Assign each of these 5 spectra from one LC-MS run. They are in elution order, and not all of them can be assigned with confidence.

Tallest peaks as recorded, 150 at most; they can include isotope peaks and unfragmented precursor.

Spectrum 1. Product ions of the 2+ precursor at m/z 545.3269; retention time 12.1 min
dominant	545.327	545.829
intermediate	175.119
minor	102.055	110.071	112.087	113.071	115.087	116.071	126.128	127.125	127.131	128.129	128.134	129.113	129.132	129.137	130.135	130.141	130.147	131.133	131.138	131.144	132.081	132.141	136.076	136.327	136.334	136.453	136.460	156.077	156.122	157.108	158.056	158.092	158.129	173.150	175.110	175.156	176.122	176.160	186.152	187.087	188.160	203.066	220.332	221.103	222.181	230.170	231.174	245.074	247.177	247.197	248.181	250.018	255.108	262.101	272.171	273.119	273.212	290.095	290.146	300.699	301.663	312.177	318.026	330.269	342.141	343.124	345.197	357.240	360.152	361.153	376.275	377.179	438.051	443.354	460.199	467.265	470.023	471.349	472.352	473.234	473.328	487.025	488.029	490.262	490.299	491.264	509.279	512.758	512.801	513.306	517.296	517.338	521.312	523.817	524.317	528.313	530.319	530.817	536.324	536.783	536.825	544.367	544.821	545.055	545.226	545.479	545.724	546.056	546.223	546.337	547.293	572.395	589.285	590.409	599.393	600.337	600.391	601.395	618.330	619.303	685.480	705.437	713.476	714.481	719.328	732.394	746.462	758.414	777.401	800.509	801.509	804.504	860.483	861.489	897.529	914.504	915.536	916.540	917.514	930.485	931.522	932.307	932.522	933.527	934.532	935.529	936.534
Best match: K[TMT6plex]IEISDR
Certainty: uncertain
Could also be: [TMT6plex]-KIEISDR (outside chance)
Too few site-determining ions to place the modification firmly.
Marked peaks under the best match:
mz,ion
175.12,y1
290.15,y2
377.18,y3
490.26,y4
619.30,y5
732.39,y6
471.35,b2
600.39,b3
713.48,b4
357.24,b4^2
800.51,b5
915.54,b6
157.11,y1-18
158.09,y1-17
273.12,y2-17
360.15,y3-17
473.23,y4-17
897.53,b6-18
330.27,a1
443.35,a2
572.40,a3
685.48,a4
536.32,prec-18^2
545.33,prec^2
203.07,internal SD
102.06,imm. E
112.09,imm. R-17
129.11,imm. R
230.17,intact tag
126.13,reporter ion
127.13,reporter ion
127.13,reporter ion
128.13,reporter ion
128.13,reporter ion
129.13,reporter ion
129.14,reporter ion
130.14,reporter ion
130.14,reporter ion
130.15,reporter ion
131.13,reporter ion
131.14,reporter ion
131.14,reporter ion
132.14,reporter ion isotope
176.12,y1 isotope
231.17,intact tag isotope
361.15,y3-17 isotope
472.35,b2 isotope
491.26,y4 isotope
536.83,prec-18^2 isotope
545.83,prec^2 isotope
601.40,b3 isotope
714.48,b4 isotope
801.51,b5 isotope
916.54,b6 isotope

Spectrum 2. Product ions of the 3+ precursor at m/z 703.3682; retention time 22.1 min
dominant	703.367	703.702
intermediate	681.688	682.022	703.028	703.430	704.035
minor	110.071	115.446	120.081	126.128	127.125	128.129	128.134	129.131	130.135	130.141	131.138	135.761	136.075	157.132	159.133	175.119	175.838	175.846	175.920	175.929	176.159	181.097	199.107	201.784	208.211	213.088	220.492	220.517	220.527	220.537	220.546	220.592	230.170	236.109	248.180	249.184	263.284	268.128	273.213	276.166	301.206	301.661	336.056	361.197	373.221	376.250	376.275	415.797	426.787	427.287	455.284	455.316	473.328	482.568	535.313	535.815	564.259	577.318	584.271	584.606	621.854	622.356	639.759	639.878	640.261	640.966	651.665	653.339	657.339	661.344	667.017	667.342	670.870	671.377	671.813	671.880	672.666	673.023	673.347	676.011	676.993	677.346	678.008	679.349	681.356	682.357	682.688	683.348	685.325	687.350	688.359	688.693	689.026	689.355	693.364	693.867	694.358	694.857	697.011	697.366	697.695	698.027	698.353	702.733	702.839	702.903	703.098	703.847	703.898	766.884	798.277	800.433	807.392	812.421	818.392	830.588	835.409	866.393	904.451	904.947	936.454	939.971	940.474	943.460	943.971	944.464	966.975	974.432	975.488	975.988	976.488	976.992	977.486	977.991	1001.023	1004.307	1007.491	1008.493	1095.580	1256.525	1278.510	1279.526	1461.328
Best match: [TMT6plex]-AFEC[Carbamidomethyl]ESTSDK[TMT6plex]PK[TMT6plex] and a sodium ion in place of a proton (+21.982 Da), position not fixed by the fragments
Certainty: uncertain
Marked peaks:
mz,ion
376.28,y1
473.33,y2
830.59,y3
415.80,y3^2
621.85,y7^2
904.45,y11^2
301.21,b1
577.32,b3
866.39,b5
1278.51,b9
818.39,b10^2
455.32,y2-18
273.21,a1
697.37,prec-18^3
703.37,prec^3
120.08,imm. F
230.17,intact tag
126.13,reporter ion
127.13,reporter ion
128.13,reporter ion
128.13,reporter ion
129.13,reporter ion
130.14,reporter ion
130.14,reporter ion
131.14,reporter ion
622.36,y7^2 isotope
697.70,prec-18^3 isotope
698.03,prec-18^3 2nd isotope
703.70,prec^3 isotope
704.04,prec^3 2nd isotope
904.95,y11^2 isotope

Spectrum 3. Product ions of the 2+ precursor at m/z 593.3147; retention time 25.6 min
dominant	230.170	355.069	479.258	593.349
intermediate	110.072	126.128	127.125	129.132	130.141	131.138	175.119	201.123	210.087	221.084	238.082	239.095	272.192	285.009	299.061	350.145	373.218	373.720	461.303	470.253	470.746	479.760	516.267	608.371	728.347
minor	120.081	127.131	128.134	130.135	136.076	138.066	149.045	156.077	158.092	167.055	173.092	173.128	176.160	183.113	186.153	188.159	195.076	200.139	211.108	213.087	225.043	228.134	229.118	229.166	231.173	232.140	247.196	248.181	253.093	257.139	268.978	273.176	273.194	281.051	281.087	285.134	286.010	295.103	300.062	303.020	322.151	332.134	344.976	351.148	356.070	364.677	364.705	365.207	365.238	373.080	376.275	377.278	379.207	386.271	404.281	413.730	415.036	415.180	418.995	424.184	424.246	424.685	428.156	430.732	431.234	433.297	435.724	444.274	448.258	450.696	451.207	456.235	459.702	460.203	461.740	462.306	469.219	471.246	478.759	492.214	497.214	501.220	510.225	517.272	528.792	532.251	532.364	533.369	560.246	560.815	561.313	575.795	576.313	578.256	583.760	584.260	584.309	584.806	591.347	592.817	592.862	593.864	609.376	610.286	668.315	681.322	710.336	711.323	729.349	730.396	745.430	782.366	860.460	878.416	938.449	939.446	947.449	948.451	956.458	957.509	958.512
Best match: [TMT6plex]-EVPDHFGR
Certainty: uncertain
Marked peaks:
mz,ion
175.12,y1
232.14,y2
379.21,y3
516.27,y4
728.35,y6
364.68,y6^2
158.09,y1-17
710.34,y6-18
711.32,y6-17
584.31,prec-18^2
110.07,imm. H
120.08,imm. F
230.17,intact tag
126.13,reporter ion
127.13,reporter ion
127.13,reporter ion
128.13,reporter ion
129.13,reporter ion
130.14,reporter ion
130.14,reporter ion
131.14,reporter ion
231.17,intact tag isotope
517.27,y4 isotope
584.81,prec-18^2 isotope
729.35,y6 isotope

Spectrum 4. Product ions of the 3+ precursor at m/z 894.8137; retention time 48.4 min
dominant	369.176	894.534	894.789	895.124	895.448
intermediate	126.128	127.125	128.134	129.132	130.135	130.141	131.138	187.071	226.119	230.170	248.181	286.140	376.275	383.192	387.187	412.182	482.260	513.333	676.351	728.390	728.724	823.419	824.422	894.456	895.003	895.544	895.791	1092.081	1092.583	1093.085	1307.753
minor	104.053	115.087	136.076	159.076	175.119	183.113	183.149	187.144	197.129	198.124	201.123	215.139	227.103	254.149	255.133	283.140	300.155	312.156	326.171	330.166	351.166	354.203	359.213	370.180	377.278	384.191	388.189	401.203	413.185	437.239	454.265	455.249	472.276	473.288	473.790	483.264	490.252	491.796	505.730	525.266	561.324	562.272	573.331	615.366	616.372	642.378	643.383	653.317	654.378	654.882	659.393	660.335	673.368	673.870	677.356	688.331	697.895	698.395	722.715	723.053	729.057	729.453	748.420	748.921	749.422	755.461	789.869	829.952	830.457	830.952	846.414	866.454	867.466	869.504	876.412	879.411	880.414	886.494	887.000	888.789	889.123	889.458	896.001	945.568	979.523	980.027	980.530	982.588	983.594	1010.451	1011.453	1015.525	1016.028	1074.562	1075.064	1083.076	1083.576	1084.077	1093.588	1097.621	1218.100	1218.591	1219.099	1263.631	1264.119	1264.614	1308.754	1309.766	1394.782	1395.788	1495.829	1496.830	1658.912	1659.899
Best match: DAVTLPQGELYTSPLDLNIEHK[TMT6plex]
Certainty: secure
Marked peaks:
mz,ion
376.28,y1
513.33,y2
642.38,y3
755.46,y4
869.50,y5
982.59,y6
491.80,y6^2
1097.62,y7
1307.75,y9
654.38,y9^2
1394.78,y10
697.90,y10^2
1495.83,y11
748.42,y11^2
829.95,y12^2
886.49,y13^2
979.52,y15^2
1092.08,y17^2
187.07,b2
286.14,b3
387.19,b4
1083.08,y17-18^2
369.18,b4-18
482.26,b5-18
159.08,a2
183.11,internal VT-18
187.14,internal TL-28
197.13,internal TL-18
198.12,internal PQ-28
201.12,internal VT
215.14,internal TL
226.12,internal PQ
283.14,internal PQG
300.16,internal GEL
326.17,internal PLD
412.18,internal PQGE
525.27,internal PQGEL
688.33,internal PQGELY
136.08,imm. Y
230.17,intact tag
126.13,reporter ion
127.13,reporter ion
128.13,reporter ion
129.13,reporter ion
130.14,reporter ion
130.14,reporter ion
131.14,reporter ion
370.18,b4-18 isotope
377.28,y1 isotope
388.19,b4 isotope
413.19,internal PQGE isotope
483.26,b5-18 isotope
643.38,y3 isotope
654.88,y9^2 isotope
698.40,y10^2 isotope
748.92,y11^2 isotope
749.42,y11^2 2nd isotope
830.46,y12^2 isotope
830.95,y12^2 2nd isotope
887.00,y13^2 isotope
980.03,y15^2 isotope
980.53,y15^2 2nd isotope
983.59,y6 isotope
1083.58,y17-18^2 isotope
1084.08,y17-18^2 2nd isotope
1092.58,y17^2 isotope
1093.09,y17^2 2nd isotope
1093.59,y17^2 3rd isotope
1308.75,y9 isotope
1309.77,y9 2nd isotope
1395.79,y10 isotope
1496.83,y11 isotope

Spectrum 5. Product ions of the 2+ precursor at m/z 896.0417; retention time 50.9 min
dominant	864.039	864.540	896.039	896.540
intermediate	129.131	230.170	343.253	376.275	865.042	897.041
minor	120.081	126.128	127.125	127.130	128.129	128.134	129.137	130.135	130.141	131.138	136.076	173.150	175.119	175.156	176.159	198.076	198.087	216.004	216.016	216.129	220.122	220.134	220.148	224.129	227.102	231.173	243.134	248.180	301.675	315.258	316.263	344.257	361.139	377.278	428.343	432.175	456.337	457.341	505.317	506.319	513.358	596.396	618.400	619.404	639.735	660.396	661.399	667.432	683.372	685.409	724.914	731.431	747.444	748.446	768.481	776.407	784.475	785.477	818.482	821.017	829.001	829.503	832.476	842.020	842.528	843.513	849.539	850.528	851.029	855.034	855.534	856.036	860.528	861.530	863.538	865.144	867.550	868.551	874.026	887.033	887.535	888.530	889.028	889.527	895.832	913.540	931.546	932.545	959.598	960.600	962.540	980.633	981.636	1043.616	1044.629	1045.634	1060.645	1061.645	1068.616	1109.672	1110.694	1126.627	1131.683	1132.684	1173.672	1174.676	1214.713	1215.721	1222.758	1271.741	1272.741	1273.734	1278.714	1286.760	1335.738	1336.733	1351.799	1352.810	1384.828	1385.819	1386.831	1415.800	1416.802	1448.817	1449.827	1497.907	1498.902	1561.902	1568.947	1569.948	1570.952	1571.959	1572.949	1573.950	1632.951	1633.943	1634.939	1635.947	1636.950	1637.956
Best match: [TMT6plex]-LLGM[Oxidation]ATVIELEK[TMT6plex]
Certainty: secure
Marked peaks:
mz,ion
376.28,y1
505.32,y2
618.40,y3
747.44,y4
860.53,y5
959.60,y6
1060.65,y7
1131.68,y8
1278.71,y9
1335.74,y10
1448.82,y11
724.91,y11^2
343.25,b1
456.34,b2
513.36,b3
660.40,b4
731.43,b5
832.48,b6
931.55,b7
1044.63,b8
1173.67,b9
1286.76,b10
1415.80,b11
1043.62,y7-17
1214.71,y9-64
1271.74,y10-64
1384.83,y11-64
596.40,b4-64
667.43,b5-64
768.48,b6-64
867.55,b7-64
913.54,b7-18
980.63,b8-64
1109.67,b9-64
1222.76,b10-64
1351.80,b11-64
315.26,a1
428.34,a2
864.04,prec-64^2
887.03,prec-18^2
896.04,prec^2
230.17,intact tag
126.13,reporter ion
127.13,reporter ion
127.13,reporter ion
128.13,reporter ion
128.13,reporter ion
129.13,reporter ion
129.14,reporter ion
130.14,reporter ion
130.14,reporter ion
131.14,reporter ion
231.17,intact tag isotope
316.26,a1 isotope
344.26,b1 isotope
377.28,y1 isotope
457.34,b2 isotope
506.32,y2 isotope
619.40,y3 isotope
661.40,b4 isotope
748.45,y4 isotope
861.53,y5 isotope
864.54,prec-64^2 isotope
865.04,prec-64^2 2nd isotope
868.55,b7-64 isotope
887.54,prec-18^2 isotope
896.54,prec^2 isotope
897.04,prec^2 2nd isotope
932.55,b7 isotope
960.60,y6 isotope
981.64,b8-64 isotope
1045.63,b8 isotope
1061.65,y7 isotope
1132.68,y8 isotope
1174.68,b9 isotope
1215.72,y9-64 isotope
1272.74,y10-64 isotope
1273.73,y10-64 2nd isotope
1336.73,y10 isotope
1352.81,b11-64 isotope
1416.80,b11 isotope
1449.83,y11 isotope

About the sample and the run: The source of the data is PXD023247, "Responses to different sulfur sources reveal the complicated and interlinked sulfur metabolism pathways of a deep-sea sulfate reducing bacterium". Organism: Oceanidesulfovibrio marinus. Sample details: run type: fraction series; strain: CS1; material: cells. Proteolysis: trypsin. These are HCD spectra acquired on Q Exactive Plus.